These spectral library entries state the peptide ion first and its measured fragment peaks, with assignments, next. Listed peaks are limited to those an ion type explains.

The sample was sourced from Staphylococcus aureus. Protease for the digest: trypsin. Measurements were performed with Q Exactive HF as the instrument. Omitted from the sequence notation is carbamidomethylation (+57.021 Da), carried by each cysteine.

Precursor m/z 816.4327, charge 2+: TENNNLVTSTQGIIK
847.489 [100] [y8]
946.557 [78] [y9]
147.113 [51] [y1]
231.098 [49] [b2]
129.102 [47] [y1-H2O]
229.093 [47] [internal NN]
430.302 [43] [y4]
203.103 [43] [a2]
212.103 [39] [internal TQ-H2O]
746.441 [37] [y7]
260.197 [34] [y2]
556.200 [27] [b5-NH3]
343.136 [26] [internal NNN]
130.086 [26] [y1-NH3]
659.412 [20] [y6]
1059.647 [20] [y10]
230.113 [18] [internal TQ]
327.130 [18] [b3-H2O]
345.141 [16] [b3]
558.361 [15] [y5]
456.220 [15] [internal NNNL]
Certainty: firm

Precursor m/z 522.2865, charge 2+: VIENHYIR
86.097 [100] [immonium L/I]
110.072 [92] [immonium H]
185.165 [44] [a2]
175.119 [35] [y1]
831.410 [27] [y6]
702.368 [15] [y5]
136.076 [15] [immonium Y]
451.266 [12] [y3]
84.045 [11] [immonium E-H2O]
213.160 [10] [b2]
588.327 [10] [y4]
Certainty: firm

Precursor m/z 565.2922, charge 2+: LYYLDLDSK
136.076 [100] [immonium Y]
86.097 [64] [immonium L/I]
249.160 [47] [a2]
234.145 [21] [y2]
129.102 [14] [y1-H2O]
277.155 [13] [b2]
392.181 [12] [internal YLD]
84.081 [11] [immonium K-NH3]
349.172 [10] [y3]
147.113 [10] [y1]
577.283 [9] [y5]
462.256 [8] [y4]
853.430 [8] [y7]
201.124 [8] [internal LD-CO]
229.118 [7] [internal LD]
690.367 [6] [y6]
299.139 [6] [internal YY-CO]
130.087 [5] [y1-NH3]
216.134 [4] [y2-H2O]
344.146 [4] [internal DLD]
327.134 [3] [internal YY]
Certainty: firm